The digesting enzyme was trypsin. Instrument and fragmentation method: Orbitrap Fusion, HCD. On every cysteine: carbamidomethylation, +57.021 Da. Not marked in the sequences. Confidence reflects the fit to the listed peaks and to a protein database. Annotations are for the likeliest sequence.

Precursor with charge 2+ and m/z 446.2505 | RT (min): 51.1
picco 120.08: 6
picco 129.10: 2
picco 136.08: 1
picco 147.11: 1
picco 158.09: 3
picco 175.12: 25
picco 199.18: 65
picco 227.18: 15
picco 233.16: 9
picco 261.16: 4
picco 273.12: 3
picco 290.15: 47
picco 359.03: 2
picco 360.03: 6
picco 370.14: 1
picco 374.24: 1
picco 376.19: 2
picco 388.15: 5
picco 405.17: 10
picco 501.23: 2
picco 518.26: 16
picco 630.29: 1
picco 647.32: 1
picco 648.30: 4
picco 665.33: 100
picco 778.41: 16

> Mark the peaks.
175.12 = y_1, 290.15 = y_2, 405.17 = y_3, 518.26 = y_4, 665.33 = y_5, 778.41 = y_6, 227.18 = b_2, 374.24 = b_3, 158.09 = y_1-NH3, 273.12 = y_2-NH3, 388.15 = y_3-NH3, 501.23 = y_4-NH3, 647.32 = y_5-H2O, 648.30 = y_5-NH3, 199.18 = a_2, 233.16 = int(IF-CO), 261.16 = int(IF), 376.19 = int(FLD), 120.08 = Imm-F

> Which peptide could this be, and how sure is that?
IIFLDDR
Estimated confidence: 99%

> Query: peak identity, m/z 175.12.
The ion at m/z 175.12 is y_1, corresponding to the last residue (R), charge 1+.

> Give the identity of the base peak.
The ion y_5 gives the peak at m/z 665.33; it corresponds to the last 5 residues (FLDDR), charge 1+.

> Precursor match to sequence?
Expected m/z 446.2504; deviation +0.3 ppm.